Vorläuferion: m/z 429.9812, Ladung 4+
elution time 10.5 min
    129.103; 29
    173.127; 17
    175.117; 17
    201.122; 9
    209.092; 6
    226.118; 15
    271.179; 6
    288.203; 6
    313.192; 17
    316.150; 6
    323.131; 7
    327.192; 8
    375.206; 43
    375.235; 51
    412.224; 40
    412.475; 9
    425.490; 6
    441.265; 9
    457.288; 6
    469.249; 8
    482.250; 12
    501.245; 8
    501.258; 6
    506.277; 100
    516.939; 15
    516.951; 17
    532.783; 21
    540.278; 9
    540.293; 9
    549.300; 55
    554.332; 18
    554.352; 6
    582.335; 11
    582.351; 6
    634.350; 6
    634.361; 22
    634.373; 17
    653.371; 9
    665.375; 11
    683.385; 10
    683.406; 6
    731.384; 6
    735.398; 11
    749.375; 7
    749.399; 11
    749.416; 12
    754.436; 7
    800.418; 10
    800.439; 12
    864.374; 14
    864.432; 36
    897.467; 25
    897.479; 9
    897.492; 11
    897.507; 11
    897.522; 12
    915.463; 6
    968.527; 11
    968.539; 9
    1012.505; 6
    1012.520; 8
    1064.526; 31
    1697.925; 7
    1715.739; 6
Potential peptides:
1. APNRTITVDDKMSLR (secure, 99%)
Elemental formula: C71H125N23O24S
Mass error: -1.8 ppm
Matched intensity: 61%
From protein: Tyrosine-protein kinase JAK1 (JAK1, P23458)
Position in protein: 90-104
Species: Homo sapiens
Observed mass: 1715.896 Da
Residues whose order the peaks leave open: N3-T5
Peak annotations:
173.127	internal TV-CO
175.117	y1+
201.122	internal TV
271.179	y2-NH3+
288.203	y2+
316.150	internal TVD
327.192	b6++
375.206	y6++
375.235	y3+
412.224	y14++++
412.475	y14++++ isotope
425.490	precursor-H2O++++
469.249	internal PNRT
482.250	y8++
506.277	y4+
516.939	y13+++
532.783	y9++
540.293	b5+
549.300	y14+++
582.335	internal PNRTI
634.373	y5+
653.371	b6+
683.385	internal PNRTIT
731.384	y6-H2O+
749.399	y6+
754.436	b7+
864.432	y7+
968.527	b9+
1064.526	y9+

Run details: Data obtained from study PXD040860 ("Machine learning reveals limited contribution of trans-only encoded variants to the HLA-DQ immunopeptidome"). Sample: Homo sapiens. Conditions of this sample: run type: fraction series; strain: IHW09060; material: HLA-homozygous B lymphoblastoid cells; medium: RPMI with 15% fetal bovine serum and sodium pyruvate; extract: HLA-DQ-bound peptides (SPVL3 antibody affinity eluate); fraction: RP-HPLC fraction 18. Peptides analyzed as is, no protease digest. The data come from TripleTOF 5600.